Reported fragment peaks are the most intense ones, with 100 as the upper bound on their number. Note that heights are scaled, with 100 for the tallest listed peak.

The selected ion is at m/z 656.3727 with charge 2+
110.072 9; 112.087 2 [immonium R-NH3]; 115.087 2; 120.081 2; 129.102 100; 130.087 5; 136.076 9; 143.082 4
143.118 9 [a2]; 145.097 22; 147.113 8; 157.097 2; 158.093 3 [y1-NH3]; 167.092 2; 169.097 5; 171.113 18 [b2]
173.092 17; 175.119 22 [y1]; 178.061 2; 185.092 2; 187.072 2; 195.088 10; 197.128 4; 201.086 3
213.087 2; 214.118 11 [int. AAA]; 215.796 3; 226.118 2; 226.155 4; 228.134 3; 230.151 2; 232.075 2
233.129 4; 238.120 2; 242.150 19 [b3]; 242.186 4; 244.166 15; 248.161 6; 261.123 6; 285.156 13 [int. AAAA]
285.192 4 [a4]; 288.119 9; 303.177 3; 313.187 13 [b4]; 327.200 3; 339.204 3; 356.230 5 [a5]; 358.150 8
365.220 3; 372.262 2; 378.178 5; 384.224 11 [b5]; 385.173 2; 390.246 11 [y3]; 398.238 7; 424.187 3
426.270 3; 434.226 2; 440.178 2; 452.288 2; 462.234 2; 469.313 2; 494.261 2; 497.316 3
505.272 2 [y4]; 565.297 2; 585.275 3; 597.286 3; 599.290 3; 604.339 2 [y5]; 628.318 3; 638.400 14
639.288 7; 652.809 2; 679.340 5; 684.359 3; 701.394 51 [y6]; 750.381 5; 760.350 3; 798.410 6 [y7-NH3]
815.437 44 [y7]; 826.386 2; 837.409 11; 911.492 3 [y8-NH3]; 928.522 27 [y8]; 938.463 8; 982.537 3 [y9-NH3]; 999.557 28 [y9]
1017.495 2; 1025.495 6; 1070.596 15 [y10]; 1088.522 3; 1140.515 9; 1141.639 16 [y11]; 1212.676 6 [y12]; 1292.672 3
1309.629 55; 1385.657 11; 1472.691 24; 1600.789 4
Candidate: VAAAALNPVDSKR
Confidence in the match: very strong, 99%
Molecular formula: C56H98N18O18
Calculated mass: 1310.7306 Da
Mass error: +0.2 ppm
Matched intensity: 40%
Cleavages seen: 11 of 12
Protein match: Enoyl reductase (ER) domain-containing protein (LOC100825430, I1I6Q9)
Location: 110-122

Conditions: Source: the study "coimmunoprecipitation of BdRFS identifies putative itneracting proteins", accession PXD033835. Material from Brachypodium distachyon was analysed. Sample conditions: material: leaf; health: healthy; extract: co-immunoprecipitation eluate, in-gel trypsin digest. Proteins were digested with trypsin. The experiment used Q Exactive HF as its mass spectrometer. The peak lists were processed by MaxQuant, which moves fragments of known charge to their 1+ m/z.